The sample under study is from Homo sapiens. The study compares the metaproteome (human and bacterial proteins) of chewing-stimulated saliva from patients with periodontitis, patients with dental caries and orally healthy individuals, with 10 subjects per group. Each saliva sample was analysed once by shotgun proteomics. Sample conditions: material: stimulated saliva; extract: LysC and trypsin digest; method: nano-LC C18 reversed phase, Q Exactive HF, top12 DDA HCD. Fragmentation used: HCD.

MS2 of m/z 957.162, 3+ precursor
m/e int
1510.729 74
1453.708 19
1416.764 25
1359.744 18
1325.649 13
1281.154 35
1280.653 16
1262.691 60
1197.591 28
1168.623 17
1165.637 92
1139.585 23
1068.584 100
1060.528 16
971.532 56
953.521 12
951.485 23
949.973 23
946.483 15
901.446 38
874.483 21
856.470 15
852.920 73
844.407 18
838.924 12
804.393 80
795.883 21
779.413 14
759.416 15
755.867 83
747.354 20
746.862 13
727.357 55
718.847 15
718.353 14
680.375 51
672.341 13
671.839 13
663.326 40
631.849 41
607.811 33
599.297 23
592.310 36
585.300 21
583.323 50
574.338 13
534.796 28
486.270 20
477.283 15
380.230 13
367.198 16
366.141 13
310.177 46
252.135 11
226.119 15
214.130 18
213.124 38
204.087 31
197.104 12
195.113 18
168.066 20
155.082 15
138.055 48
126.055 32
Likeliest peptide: GRPQGPPQQGGHQQGPPPPPPGKPQGPPP (99%)
Modified residues: none; Explained intensity: 84%; Bonds covered: 16 of 28; Protein: Salivary acidic proline-rich phosphoprotein 1/2 (PRH1, P02810); Species: Homo sapiens; Measured neutral mass: 2868.464 Da; Order taken from the database: G1-R2, P3-Q9, P21-K23, P24-Q25
Peak labels: y11 1068.58 | y12 1165.64 | b15^2 755.87 | b16^2 804.39 | b15 1510.73 | b17^2 852.92 | y13 1262.69 | y10 971.53 | b14^2 727.36 | y14^2 680.38 | y12^2 583.32 | y3 310.18 | y13^2 631.85 | b13^2 663.33 | y2 213.12 | b18^2 901.45 | y6 592.31 | b26^2 13C 1281.15 | y11^2 534.80 | b12 1197.59 | y15 1416.76 | b23^2 1139.59 | b19^2 949.97 | precursor-NH3^3 951.49 | b12^2 599.30 | b16-NH3^2 795.88 | y9 874.48 | y10^2 486.27 | b15-NH3^2 747.35 | b14 1453.71 | y2-H2O 195.11 | b17-NH3^2 844.41 | b2 214.13 | y14 1359.74 | b11 1060.53 | y4 367.20 | b26^2 1280.65 | b14-NH3^2 718.85 | int(GP) 155.08 | int(PPPGK) 477.28 | int(PQ) 226.12 | b9 946.48 | b14-H2O^2 718.35 | b15-H2O^2 746.86 | b13 1325.65 | int(PPPPGK) 574.34 | int(PPGK) 380.23 | b2-NH3 197.10 | int(GPP) 252.14